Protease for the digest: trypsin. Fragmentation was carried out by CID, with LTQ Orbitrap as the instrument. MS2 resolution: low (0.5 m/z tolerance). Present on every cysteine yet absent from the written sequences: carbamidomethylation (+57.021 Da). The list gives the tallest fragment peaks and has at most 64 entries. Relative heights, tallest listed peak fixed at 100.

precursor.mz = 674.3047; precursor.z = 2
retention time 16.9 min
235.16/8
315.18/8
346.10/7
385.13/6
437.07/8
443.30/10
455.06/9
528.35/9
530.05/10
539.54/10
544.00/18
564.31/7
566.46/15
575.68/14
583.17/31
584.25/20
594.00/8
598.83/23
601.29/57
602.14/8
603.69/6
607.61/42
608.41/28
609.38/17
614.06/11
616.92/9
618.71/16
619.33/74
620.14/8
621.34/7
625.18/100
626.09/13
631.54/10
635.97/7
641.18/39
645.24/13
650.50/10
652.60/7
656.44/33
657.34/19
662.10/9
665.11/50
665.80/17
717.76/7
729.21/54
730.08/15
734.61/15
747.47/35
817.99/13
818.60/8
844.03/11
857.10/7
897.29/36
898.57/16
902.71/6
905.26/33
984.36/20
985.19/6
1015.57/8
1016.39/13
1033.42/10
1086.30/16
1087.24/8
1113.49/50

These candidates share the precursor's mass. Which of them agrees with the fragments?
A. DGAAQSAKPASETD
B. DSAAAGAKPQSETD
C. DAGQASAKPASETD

Answer: A

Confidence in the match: secure, 99%
Interpreted peaks: y6 = 619.33, b7 = 601.29, b8 = 729.21, parent-H2O++ = 665.11, b12 = 1113.49, b10 = 897.29, y7 = 747.47, y9 = 905.26, b7-H2O = 583.17, b11 = 984.36, b8 isotope = 730.08, y10-NH3 = 1016.39, b6 = 530.05, y10 = 1033.42, b5 = 443.30, y13++ = 616.92, b7 isotope = 602.14, b4 = 315.18, y2 = 235.16, y6 isotope = 620.14, y3-H2O = 346.10, b11 isotope = 985.19